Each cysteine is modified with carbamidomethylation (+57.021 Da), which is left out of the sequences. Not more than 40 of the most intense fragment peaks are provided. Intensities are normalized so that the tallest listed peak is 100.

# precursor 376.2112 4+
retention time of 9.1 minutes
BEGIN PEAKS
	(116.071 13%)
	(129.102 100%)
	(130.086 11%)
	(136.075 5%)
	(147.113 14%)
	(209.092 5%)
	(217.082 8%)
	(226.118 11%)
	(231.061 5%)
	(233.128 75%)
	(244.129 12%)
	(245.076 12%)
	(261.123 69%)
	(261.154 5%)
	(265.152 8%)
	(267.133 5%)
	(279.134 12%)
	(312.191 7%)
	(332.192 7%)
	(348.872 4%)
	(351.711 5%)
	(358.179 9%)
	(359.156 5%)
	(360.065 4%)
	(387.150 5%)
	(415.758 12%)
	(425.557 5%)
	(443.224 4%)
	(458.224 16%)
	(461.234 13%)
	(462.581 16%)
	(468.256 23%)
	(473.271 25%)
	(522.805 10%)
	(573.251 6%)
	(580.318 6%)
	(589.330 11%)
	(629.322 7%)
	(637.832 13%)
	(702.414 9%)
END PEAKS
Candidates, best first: {"VKDDVDKLKEANK": "99%"}
Modified residues: none
Calculated mass: 1500.8148 Da
Mass error: +0.6 ppm
Matched intensity: 54%
Source protein: ORC ubiquitin ligase 1 (OBI1, Q5W0B1)
Position in protein: 174-186
Order not fixed by the main ion series: none
Identified fragments: y1-H2O = 129.102, y8++ = 473.271, y12+++ = 468.256, b4 = 458.224, y1 = 147.113, y4 = 461.234, y11++ = 637.832, y7++ = 415.758, y2-NH3 = 244.129, y5 = 589.330, y1-NH3 = 130.086, y9++ = 522.805, y6 = 702.414, y11-NH3++ = 629.322, y3 = 332.192, y10++ = 580.318, y11+++ = 425.557, internal-KDD = 359.156, y6++ = 351.711, y2 = 261.154, y4-H2O = 443.224, y9+++ = 348.872

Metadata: Origin (species): Homo sapiens. Experimental condition: strain: A549; material: cells; treatment: TNF-alpha; extract: FLAG-TNF receptor complex pull-down, in-gel digestion; method: SILAC labelling; fraction: 3. Enzymatic digestion was performed using trypsin. How were the ions fragmented? By HCD.